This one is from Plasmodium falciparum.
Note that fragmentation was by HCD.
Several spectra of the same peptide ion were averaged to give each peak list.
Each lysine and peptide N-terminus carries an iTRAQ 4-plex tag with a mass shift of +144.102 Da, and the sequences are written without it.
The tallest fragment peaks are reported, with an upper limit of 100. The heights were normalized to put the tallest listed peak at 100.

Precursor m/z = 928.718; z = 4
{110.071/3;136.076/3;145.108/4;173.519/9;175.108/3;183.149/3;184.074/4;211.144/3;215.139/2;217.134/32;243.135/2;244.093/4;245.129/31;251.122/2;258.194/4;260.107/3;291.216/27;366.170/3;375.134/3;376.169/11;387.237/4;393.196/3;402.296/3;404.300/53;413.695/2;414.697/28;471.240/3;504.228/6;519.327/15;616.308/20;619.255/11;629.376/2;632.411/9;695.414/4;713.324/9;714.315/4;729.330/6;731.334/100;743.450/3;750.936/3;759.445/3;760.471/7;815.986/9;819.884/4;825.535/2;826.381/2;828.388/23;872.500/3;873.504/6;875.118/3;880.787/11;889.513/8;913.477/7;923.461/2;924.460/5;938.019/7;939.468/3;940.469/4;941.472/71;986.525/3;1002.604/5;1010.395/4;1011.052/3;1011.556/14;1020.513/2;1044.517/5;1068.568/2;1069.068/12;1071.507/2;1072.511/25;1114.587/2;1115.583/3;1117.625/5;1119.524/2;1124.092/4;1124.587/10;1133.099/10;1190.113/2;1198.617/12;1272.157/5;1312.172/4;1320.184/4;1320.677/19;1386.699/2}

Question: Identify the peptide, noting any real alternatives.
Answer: {"IENDDPLMPFMQDFEDIQKDIEQLDIK": "99%"}

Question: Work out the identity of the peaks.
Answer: 145.11 = cleaved tag, 183.15 = int. PL-CO, 211.14 = int. PL, 215.14 = int. IE-CO, 217.13 = int. LM-CO, 243.14 = int. IE, 244.09 = int. EN, 245.13 = int. LM, 258.19 = b1, 260.11 = int. MQ, 291.22 = y1, 375.13 = int. MQD, 376.17 = int. MPF, 387.24 = b2, 404.30 = y2, 504.23 = int. PFMQ, 519.33 = y3, 616.31 = b4, 619.26 = int. PFMQD, 629.38 = int. DIQK, 632.41 = y4, 695.41 = y9++, 713.32 = b5-H2O, 714.32 = b5-NH3, 731.33 = b5, 743.45 = y5-NH3, 750.94 = y10-NH3++, 759.45 = y10++, 760.47 = y5, 815.99 = y11++, 828.39 = b6, 873.50 = y12++, 880.79 = y19+++, 889.51 = y6, 913.48 = a7, 923.46 = b7-H2O, 938.02 = y13++, 941.47 = b7, 1002.60 = y7, 1011.56 = y14++, 1044.52 = a8, 1069.07 = y15++, 1072.51 = b8, 1117.63 = y8, 1124.09 = y16-H2O++, 1124.59 = y16-NH3++, 1133.10 = y16++, 1190.11 = y17-NH3++, 1198.62 = y17++, 1272.16 = y18++, 1312.17 = y19-NH3++, 1320.68 = y19++

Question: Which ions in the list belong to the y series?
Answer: y1, y2, y3, y4, y5, y6, y7, y8, y9, y10, y11, y12, y13, y14, y15, y16, y17, y18 and y19.

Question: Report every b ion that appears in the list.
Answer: b1, b2, b4, b5, b6, b7 and b8.

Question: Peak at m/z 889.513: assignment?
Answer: m/z 889.513 is due to y6, that is, the last 6 residues (EQLDIK), charge 1+.